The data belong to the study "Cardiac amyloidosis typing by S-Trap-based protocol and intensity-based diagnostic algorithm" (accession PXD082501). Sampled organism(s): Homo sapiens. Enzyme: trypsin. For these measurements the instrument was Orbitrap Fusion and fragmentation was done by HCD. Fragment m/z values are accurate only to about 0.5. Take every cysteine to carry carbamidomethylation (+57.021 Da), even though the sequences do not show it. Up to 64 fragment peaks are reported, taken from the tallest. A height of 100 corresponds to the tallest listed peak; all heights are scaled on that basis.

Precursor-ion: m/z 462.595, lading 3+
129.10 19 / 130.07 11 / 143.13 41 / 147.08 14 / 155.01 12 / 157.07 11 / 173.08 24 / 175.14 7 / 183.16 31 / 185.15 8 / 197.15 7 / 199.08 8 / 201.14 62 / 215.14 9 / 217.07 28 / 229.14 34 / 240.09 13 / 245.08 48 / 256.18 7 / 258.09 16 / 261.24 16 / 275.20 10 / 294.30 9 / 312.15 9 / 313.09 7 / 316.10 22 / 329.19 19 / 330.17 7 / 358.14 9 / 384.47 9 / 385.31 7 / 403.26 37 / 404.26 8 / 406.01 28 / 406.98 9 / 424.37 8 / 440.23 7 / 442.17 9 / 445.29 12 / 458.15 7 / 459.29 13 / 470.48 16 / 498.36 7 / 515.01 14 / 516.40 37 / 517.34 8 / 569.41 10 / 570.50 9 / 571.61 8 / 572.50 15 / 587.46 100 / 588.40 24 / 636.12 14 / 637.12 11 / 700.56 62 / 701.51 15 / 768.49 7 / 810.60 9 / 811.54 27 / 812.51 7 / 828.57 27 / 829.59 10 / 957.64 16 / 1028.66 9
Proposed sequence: LDEAEQLALK(me)GGK
Conf.: 0.40
Alternatives: LDEAEQIALK(me)GGK [0.40]; something else [0.20]
Mass alone cannot separate the I and L versions.
Measured neutral mass: 1384.763 Da
Peaks accounted for under the best match: 587.46 (y6+), 201.14 (a2+), 700.56 (y7+), 403.26 (y4+), 516.40 (y5+), 229.14 (b2+), 828.57 (y8+), 811.54 (y8-NH3+), 588.40 (y6+ iso1), 261.24 (y3+), 957.64 (y9+), 470.48 (y9-H2O++), 701.51 (y7+ iso1), 515.01 (y10++), 147.08 (y1+), 829.59 (y8+ iso1), 1028.66 (y10+), 358.14 (b3+), 294.30 (y6++), 404.26 (y4+ iso1), 517.34 (y5+ iso1), 812.51 (y8-NH3+ iso1), 498.36 (y5-H2O+)